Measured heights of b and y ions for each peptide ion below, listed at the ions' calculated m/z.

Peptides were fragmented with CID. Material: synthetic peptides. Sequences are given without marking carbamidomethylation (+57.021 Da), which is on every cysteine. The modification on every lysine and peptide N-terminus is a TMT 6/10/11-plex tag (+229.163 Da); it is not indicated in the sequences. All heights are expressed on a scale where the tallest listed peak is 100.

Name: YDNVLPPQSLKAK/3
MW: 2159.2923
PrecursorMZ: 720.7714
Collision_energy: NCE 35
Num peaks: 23
376.276 5 y1+
393.234 3 b1+
402.789 1 y3++
447.313 6 y2+
459.331 2 y4++
502.847 4 y5++
508.260 19 b2+
566.876 2 y6++
615.403 6 y7++
622.303 16 b3+
663.929 100 y8++
770.005 4 y10++
804.571 5 y3+
827.027 17 y11++
834.456 38 b5+
857.501 7 b11++
884.540 5 y12++
893.019 3 b12++
917.655 2 y4+
1004.687 6 y5+
1156.620 1 b8+
1229.798 5 y7+
1326.851 9 y8+

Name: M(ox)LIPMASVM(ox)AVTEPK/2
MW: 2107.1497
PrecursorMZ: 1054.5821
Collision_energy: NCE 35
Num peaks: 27
376.276 23 y1+
377.206 10 b1+
473.328 100 y2+
490.290 16 b2+
560.318 3 y8++
602.371 13 y3+
603.374 65 b3+
703.419 32 y4+
802.487 16 y5+
809.941 6 y13++
831.467 13 b5+
873.524 16 y6+
902.504 10 b6+
989.536 13 b7+
1020.560 6 y7+
1088.604 3 b8+
1119.628 3 y8+
1206.660 6 y9+
1235.640 6 b9+
1277.697 10 y10+
1306.677 6 b10+
1405.745 13 b11+
1505.791 68 y12+
1506.793 48 b12+
1618.875 10 y13+
1635.836 23 b13+
1732.889 6 b14+

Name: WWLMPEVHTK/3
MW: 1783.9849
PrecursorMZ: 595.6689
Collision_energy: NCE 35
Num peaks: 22
239.165 2 y2++
307.695 28 y3++
357.229 21 y4++
376.276 31 y1+
416.250 6 b1+
421.750 1 y5++
470.277 50 y6++
477.323 100 y2+
535.797 6 y7++
602.329 5 b2+
614.382 48 y3+
654.842 26 b8++
685.379 8 y9++
705.366 26 b9++
713.451 7 y4+
715.413 35 b3+
842.493 4 y5+
846.453 89 b4+
939.546 13 y6+
1070.587 1 y7+
1072.549 45 b6+
1171.617 29 b7+

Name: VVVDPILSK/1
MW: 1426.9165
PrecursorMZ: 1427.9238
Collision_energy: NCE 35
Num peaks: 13
428.307 2 b2+
463.308 4 y2+
527.375 3 b3+
576.392 8 y3+
642.402 38 b4+
739.455 2 b5+
786.529 100 y5+
852.539 8 b6+
901.556 7 y6+
965.623 10 b7+
1000.624 4 y7+
1052.655 6 b8+
1099.692 7 y8+

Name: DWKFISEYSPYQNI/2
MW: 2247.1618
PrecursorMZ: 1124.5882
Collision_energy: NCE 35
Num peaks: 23
345.197 4 b1+
634.320 19 y5+
682.884 8 b7++
721.352 11 y6+
764.416 12 b8++
807.932 33 b9++
856.458 3 b10++
888.534 11 b3+
937.990 25 b11++
952.493 3 y13++
1002.019 62 b12++
1035.603 14 b4+
1059.041 100 b13++
1100.490 3 y9+
1148.687 19 b5+
1235.719 7 b6+
1360.642 1 y11+
1364.761 19 b7+
1527.825 26 b8+
1614.857 45 b9+
1717.900 1 y12+
1874.973 4 b11+
1903.979 8 y13+

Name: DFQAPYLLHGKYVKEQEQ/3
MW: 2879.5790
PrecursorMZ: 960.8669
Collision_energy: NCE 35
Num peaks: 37
345.197 25 b1+
492.266 16 b2+
533.220 2 y4+
620.324 57 b3+
657.856 2 b9++
686.367 7 b10++
691.361 70 b4+
755.438 11 y8++
783.948 93 y9++
788.414 9 b5+
852.478 66 y10++
864.995 30 b11++
890.478 36 y5+
909.020 70 y11++
946.527 20 b12++
951.477 11 b6+
965.562 5 y12++
989.547 16 y6+
996.061 32 b13++
1047.093 7 y13++
1064.561 43 b7+
1095.620 100 y14++
1131.138 50 y15++
1152.610 32 y7+
1174.690 7 b14++
1177.646 52 b8+
1195.168 14 y16++
1239.212 7 b15++
1268.702 52 y17++
1303.241 2 b16++
1314.704 20 b9+
1367.762 5 b17++
1371.726 5 b10+
1509.868 7 y8+
1566.889 25 y9+
1703.948 9 y10+
1817.032 2 y11+

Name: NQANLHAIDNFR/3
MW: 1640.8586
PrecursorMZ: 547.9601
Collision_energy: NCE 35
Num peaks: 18
175.119 2 y1+
322.187 3 y2+
344.213 2 b1+
436.230 65 y3+
454.251 50 b6++
472.272 12 b2+
489.770 37 b7++
493.264 5 y8++
551.257 3 y4+
603.825 21 b9++
657.352 42 b4+
660.847 8 b10++
664.341 57 y5+
734.381 7 b11++
735.378 100 y6+
770.436 74 b5+
872.437 20 y7+
985.521 2 y8+